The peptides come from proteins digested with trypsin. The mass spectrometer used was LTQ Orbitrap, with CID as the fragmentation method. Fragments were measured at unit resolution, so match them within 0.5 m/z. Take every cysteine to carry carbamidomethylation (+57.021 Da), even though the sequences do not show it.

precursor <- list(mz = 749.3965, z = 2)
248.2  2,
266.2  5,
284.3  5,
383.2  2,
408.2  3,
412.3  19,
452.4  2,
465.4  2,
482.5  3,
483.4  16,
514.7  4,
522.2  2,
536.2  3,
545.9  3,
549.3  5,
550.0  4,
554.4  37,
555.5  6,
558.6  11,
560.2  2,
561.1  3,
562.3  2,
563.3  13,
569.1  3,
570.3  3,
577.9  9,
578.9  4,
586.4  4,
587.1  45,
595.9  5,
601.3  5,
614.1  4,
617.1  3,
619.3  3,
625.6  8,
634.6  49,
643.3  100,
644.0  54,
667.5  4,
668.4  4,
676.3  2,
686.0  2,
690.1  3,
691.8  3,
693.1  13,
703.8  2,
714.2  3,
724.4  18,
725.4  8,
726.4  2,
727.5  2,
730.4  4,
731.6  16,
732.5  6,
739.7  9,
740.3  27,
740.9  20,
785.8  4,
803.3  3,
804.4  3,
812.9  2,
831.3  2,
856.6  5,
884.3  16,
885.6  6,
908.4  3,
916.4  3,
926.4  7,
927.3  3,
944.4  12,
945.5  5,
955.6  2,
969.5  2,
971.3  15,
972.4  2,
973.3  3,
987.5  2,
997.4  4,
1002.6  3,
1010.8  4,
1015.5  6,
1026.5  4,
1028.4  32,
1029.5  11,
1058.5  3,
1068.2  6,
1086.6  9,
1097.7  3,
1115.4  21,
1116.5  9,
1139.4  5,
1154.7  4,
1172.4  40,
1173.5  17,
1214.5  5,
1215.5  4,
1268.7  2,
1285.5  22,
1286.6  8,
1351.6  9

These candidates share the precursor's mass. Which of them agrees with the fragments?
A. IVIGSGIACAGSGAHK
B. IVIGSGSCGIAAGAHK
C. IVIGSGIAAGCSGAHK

Chosen: B (IVIGSGSCGIAAGAHK). How many b and y ions does each candidate match? 17 for A, 26 for B and 17 for C.

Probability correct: 0.99
Identified fragments: 643.3 [y14^2]; 587.1 [y13^2]; 1172.4 [y13]; 554.4 [y6]; 1028.4 [y11]; 740.3 [prec-H2O^2]; 1285.5 [y14]; 1115.4 [y12]; 412.3 [y4]; 724.4 [y8]; 1173.5 [y13 isotope]; 884.3 [y9]; 483.4 [y5]; 971.3 [y10]; 693.1 [y15^2]; 944.4 [b10]; 558.6 [y12^2]; 1029.5 [y11 isotope]; 1351.6 [b15]; 577.9 [y13-H2O^2]; 1116.5 [y12 isotope]; 1086.6 [b12]; 1286.6 [y14 isotope]; 725.4 [y8 isotope]; 926.4 [b10-H2O]; 555.5 [y6 isotope]; 1015.5 [b11]; 1214.5 [b14]; 266.2 [y2-H2O]; 945.5 [b10 isotope]; 997.4 [b11-H2O]; 1215.5 [b14 isotope]; 536.2 [y6-H2O]; 927.3 [b10-H2O isotope]; 831.3 [b9]; 972.4 [y10 isotope]; 383.2 [b4]